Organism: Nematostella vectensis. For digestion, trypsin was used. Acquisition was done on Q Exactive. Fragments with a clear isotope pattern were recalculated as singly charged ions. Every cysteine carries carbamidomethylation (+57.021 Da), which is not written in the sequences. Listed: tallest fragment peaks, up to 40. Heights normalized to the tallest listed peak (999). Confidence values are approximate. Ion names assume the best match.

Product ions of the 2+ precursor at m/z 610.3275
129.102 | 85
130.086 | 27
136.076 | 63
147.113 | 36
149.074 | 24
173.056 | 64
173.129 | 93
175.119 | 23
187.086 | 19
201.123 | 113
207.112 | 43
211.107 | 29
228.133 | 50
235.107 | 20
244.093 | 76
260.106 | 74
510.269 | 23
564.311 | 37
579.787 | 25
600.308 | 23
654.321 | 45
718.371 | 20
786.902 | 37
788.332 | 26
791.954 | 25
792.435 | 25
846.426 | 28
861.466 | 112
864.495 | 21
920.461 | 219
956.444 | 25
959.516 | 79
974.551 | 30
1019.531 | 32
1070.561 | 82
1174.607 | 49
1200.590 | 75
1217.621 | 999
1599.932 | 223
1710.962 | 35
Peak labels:
920.461: y7
201.123: b2
173.129: a2
129.102: y1-18
136.076: imm Y
147.113: y1
1019.531: y8
130.086: y1-17
510.269: y8^2
Best candidate: TVVPTFHYQK (confidence 0.90)
Mass error: +0.6 ppm; Intensity explained: 22%; Cleavages seen: 3 of 9; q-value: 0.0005; Protein: Choline/carnitine acyltransferase domain-containing protein (NEMVEDRAFT_v1g167183, A7S6T0); Protein positions: 50-59; Residues whose order the peaks leave open: T1-V2, P4-Q9